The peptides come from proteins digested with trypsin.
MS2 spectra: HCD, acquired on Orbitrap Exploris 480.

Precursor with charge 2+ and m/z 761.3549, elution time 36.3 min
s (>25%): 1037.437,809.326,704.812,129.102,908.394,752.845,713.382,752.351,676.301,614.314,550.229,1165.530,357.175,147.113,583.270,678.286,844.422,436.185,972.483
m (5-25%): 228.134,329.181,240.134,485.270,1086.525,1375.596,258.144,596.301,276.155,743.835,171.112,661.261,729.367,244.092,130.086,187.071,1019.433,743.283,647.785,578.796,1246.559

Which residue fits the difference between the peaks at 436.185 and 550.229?
Observed 114.044, residue mass 114.043, matched to asparagine (N).

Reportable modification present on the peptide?
Yes. The peptide carries the following: carbamidomethylation on C11.

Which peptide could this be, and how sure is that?
LGGEKEVMQNC(cam)EK, 99%

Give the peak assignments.
y1-H2O 129.102 | y1-NH3 130.086 | y1 147.113 | b2 171.112 | GE internal 187.071 | b3 228.134 | GGE internal 244.092 | y2-H2O 258.144 | y2 276.155 | a4 329.181 | b4 357.175 | y3 436.185 | b5 485.270 | y4 550.229 | y9++ 583.270 | b6-H2O 596.301 | b6 614.314 | y10++ 647.785 | y5-NH3 661.261 | y11++ 676.301 | y5 678.286 | y12++ 704.812 | b7 713.382 | p-H2O++ 752.351 | p-NH3++ 752.845 | y6 809.326 | b8 844.422 | y7 908.394 | b9 972.483 | y8-H2O 1019.433 | y8 1037.437 | b10 1086.525 | y9 1165.530 | b11 1246.559 | b12 1375.596

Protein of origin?
dTDP-4-dehydrorhamnose reductase (rfbD, A0A414L7I8, Bacteroides intestinalis), residues 131 to 143 (not unique: other genes encoding it, 1).

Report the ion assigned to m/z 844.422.
The m/z 844.422 peak is b8, meaning the first 8 residues (LGGEKEVM), charge 1+.

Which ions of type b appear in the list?
b2, b3, b4, b5, b6, b7, b8, b9, b10, b11 and b12.